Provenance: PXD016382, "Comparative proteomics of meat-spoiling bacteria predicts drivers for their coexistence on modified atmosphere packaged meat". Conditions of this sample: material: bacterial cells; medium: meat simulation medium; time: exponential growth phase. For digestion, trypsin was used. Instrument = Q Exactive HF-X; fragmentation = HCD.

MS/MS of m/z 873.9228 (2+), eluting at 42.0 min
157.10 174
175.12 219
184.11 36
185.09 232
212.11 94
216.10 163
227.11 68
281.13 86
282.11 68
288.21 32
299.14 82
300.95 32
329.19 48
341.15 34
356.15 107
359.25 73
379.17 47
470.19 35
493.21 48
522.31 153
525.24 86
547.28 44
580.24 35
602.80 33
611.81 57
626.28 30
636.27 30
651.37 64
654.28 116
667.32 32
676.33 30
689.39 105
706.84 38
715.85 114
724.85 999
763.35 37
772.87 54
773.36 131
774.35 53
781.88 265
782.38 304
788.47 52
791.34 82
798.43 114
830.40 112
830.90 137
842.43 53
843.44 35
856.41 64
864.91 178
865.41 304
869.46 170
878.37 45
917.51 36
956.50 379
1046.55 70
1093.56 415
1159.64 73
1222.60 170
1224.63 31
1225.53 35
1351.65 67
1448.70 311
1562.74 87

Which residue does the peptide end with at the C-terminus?
The residue is arginine (R).

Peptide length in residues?
15 residues in total.

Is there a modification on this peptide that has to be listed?
No, none to report.

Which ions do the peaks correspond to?
a2 157.10, y1 175.12, internal-PN-CO 184.11, b2 185.09, internal-PN 212.11, internal-PE 227.11, b3-H2O 281.13, b3-NH3 282.11, y2 288.21, b3 299.14, internal-NPE 341.15, internal-PEE 356.15, y3 359.25, b4-NH3 379.17, internal-PEEH 493.21, y4 522.31, b5 525.24, y9++ 547.28, internal-PEEHS 580.24, y10-H2O++ 602.80, y10++ 611.81, a6 626.28, b6-H2O 636.27, b6 654.28, y11-H2O++ 667.32, y11++ 676.33, y12-H2O++ 715.85, y12++ 724.85, a7 763.35, y13-H2O++ 772.87, y13-NH3++ 773.36, y13++ 781.88, y13++ 13C 782.38, b7 791.34, y6 798.43, y14++ 830.40, y14++ 13C 830.90, prec-H2O++ 864.91, prec-NH3++ 865.41, y7 869.46, b8 878.37, y8 956.50, y9 1093.56, y10 1222.60, b11 1225.53, y11 1351.65, y12 1448.70, y13 1562.74

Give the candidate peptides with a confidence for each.
SPNPEEHSAFEYAIR, probability 0.99

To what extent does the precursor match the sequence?
The deviation from the calculated m/z of 873.9077 is +17.2 ppm.

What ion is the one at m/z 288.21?
You are looking at y2 at m/z 288.21, which corresponds to the last 2 residues (IR), charge 1+.